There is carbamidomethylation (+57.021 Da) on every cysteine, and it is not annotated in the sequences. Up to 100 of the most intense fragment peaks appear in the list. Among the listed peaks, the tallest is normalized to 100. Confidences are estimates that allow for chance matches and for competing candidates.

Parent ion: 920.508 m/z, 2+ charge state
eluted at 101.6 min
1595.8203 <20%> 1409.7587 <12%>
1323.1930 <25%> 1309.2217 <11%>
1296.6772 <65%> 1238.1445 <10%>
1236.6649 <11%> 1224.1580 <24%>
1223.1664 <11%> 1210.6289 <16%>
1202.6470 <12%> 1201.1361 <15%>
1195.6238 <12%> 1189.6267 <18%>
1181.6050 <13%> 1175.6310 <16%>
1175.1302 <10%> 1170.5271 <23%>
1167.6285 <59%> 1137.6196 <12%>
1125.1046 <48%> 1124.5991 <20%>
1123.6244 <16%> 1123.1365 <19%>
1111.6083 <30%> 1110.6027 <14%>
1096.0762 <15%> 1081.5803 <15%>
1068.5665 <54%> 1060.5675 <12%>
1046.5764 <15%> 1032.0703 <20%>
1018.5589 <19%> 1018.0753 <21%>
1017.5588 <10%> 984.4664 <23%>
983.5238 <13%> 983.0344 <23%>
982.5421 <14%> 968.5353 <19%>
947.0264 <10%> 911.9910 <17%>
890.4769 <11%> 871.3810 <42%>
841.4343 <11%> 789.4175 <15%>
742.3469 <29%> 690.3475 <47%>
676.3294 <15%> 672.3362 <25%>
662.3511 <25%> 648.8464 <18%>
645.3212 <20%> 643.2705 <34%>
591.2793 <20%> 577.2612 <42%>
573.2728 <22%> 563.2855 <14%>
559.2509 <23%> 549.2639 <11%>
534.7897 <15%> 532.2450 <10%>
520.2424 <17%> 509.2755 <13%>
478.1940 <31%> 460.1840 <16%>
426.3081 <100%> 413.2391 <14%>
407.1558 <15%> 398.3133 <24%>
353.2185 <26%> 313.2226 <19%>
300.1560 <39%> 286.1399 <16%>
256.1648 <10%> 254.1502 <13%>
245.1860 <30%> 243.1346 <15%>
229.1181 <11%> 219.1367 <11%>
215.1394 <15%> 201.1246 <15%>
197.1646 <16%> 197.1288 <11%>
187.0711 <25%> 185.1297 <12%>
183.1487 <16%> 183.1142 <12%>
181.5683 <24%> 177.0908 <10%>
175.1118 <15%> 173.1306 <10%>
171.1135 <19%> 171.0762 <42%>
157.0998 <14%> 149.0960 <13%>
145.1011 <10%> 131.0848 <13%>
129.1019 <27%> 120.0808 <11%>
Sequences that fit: {"KALIPSSQNEVELGELL": 0.99}
Chemical formula: C81H138N20O28
Calculated monoisotopic mass: 1838.9989 Da
Bonds covered: 8 of 16
Source protein: Synaptotagmin-17 (SYT17, Q9BSW7)
Measured neutral mass: 1839.001 Da
Ion assignments:
ion	m/z
y2	245.1860
b3	313.2226
b4	426.3081
b8++	413.2391
b10	1068.5665
b10++	534.7897
b11	1167.6285
b12	1296.6772
b12++	648.8464
b13	1409.7587
b15	1595.8203
b2-NH3	183.1142
b15-H2O++	789.4175
a4	398.3133
precursor-NH3++	911.9910
internal ELG	300.1560
internal PSSQNE	643.2705

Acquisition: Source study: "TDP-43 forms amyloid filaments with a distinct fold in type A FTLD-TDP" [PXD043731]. Sample from Homo sapiens. Digestion protease: chymotrypsin. Acquisition details: instrument Orbitrap Eclipse, fragmentation HCD.